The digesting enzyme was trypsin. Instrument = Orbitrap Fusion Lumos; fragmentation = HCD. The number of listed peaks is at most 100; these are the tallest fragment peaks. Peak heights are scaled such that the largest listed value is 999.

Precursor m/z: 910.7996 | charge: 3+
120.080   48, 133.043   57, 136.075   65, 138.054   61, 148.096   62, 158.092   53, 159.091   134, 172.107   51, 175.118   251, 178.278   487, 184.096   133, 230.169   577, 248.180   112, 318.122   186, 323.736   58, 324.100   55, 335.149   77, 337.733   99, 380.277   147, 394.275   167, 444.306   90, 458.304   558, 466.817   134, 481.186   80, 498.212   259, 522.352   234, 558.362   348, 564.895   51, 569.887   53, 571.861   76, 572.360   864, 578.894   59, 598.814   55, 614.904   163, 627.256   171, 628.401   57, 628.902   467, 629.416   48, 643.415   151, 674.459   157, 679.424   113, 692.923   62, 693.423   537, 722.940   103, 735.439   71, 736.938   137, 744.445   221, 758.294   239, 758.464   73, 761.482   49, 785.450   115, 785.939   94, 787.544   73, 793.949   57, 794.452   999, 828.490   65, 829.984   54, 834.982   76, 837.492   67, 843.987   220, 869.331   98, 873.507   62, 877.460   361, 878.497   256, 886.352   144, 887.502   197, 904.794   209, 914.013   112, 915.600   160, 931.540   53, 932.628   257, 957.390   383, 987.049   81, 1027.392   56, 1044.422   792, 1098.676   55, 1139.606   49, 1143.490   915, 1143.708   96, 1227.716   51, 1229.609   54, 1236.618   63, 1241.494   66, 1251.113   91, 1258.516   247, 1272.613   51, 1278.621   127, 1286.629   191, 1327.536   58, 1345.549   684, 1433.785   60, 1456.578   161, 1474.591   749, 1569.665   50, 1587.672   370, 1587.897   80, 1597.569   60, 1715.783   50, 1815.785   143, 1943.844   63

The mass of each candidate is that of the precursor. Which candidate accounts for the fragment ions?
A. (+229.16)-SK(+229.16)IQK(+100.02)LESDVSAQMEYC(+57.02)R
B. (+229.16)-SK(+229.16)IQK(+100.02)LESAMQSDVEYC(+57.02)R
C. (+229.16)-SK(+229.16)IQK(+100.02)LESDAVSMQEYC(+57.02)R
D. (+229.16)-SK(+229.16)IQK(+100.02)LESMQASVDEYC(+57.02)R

Candidate A. Matching b and y ions: 31 for A, 22 for B, 27 for C and 22 for D.

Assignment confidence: 90%
Peak identities: 133.043: imm(C(cam)), 136.075: imm(Y), 158.092: y1-NH3, 175.118: y1, 230.169: intact tag, 318.122: y2-NH3, 324.100: int. YC(+57.02), 335.149: y2, 337.733: b2²⁺, 394.275: b3²⁺, 458.304: b4²⁺, 481.186: y3-NH3, 498.212: y3, 572.360: b5²⁺, 627.256: y4, 628.902: b6²⁺, 674.459: b2, 693.423: b7²⁺, 736.938: b8²⁺, 758.294: y5, 785.450: b9-H2O²⁺, 785.939: b9-NH3²⁺, 787.544: b3, 794.452: b9²⁺, 834.982: b10-H2O²⁺, 843.987: b10²⁺, 869.331: y6-NH3, 878.497: b11-H2O²⁺, 886.352: y6, 887.502: b11²⁺, 904.794: prec-H2O³⁺, 914.013: b12-H2O²⁺, 915.600: b4, 957.390: y7, 987.049: b13²⁺, 1027.392: y8-NH3, 1044.422: y8, 1143.490: y9, 1143.708: b5, 1241.494: y10-NH3, 1258.516: y10, 1327.536: y11-H2O, 1345.549: y11, 1456.578: y12-H2O, 1474.591: y12, 1569.665: y13-H2O, 1587.672: y13, 1587.897: b9, 1815.785: y14, 1943.844: y15